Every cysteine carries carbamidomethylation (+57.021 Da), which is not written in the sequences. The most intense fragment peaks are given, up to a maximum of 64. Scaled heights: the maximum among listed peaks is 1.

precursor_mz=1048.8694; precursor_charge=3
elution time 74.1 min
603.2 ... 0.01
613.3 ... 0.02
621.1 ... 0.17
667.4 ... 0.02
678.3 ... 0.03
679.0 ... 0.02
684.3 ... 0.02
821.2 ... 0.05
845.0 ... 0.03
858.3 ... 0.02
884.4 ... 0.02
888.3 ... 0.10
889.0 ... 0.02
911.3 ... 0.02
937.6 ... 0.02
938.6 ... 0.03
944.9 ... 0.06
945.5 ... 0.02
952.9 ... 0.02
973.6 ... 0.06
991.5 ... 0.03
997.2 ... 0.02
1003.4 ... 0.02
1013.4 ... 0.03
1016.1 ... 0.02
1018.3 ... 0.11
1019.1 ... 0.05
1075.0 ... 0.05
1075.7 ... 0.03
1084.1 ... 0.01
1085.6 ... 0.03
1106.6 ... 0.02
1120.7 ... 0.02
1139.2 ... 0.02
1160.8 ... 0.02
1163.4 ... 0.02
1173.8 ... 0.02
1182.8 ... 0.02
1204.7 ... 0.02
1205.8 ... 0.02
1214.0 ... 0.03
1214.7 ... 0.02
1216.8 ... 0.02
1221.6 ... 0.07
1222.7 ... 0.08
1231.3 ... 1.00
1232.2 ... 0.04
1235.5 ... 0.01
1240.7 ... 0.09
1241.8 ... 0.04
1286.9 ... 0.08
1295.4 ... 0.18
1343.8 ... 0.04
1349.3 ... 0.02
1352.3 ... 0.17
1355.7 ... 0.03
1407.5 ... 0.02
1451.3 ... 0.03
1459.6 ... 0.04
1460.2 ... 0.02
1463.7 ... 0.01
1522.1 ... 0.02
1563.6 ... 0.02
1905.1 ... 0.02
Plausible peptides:
1. LLSQNQPSQIFLSMSDN[Deamidated]FRPVQPLNNR, high, 95%
Elemental formula: C137H218N40O43S
Calculated mass: 3143.5822 Da
Explained intensity: 67%
Measured neutral mass: 3143.586 Da
Peak assignments: 1231.3 -> y21++; 1295.4 -> y22++; 621.1 -> y10++; 1352.3 -> y23++; 1018.3 -> y17++; 888.3 -> y15++; 1240.7 -> y10+; 1222.7 -> y10-H2O+ or y21-NH3++; 973.6 -> y25+++; 821.2 -> y21+++; 1075.0 -> y18++; 1241.8 -> y10+ iso1; 1459.6 -> y25++; 678.3 -> y11++; 1355.7 -> y11+; 845.0 -> y14++; 613.3 -> y5+; 1182.8 -> y20++; 684.3 -> b6+

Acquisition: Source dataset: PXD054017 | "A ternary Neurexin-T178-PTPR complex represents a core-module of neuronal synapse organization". The study covers Mus musculus and Rattus norvegicus. Recorded for this sample: material: brain membrane fraction; treatment: affinity purification with anti-NRX1-3; method: Orbitrap Elite, CID top10. Digested with trypsin. These are CID spectra. Expect fragment mass errors of up to 0.5 m/z.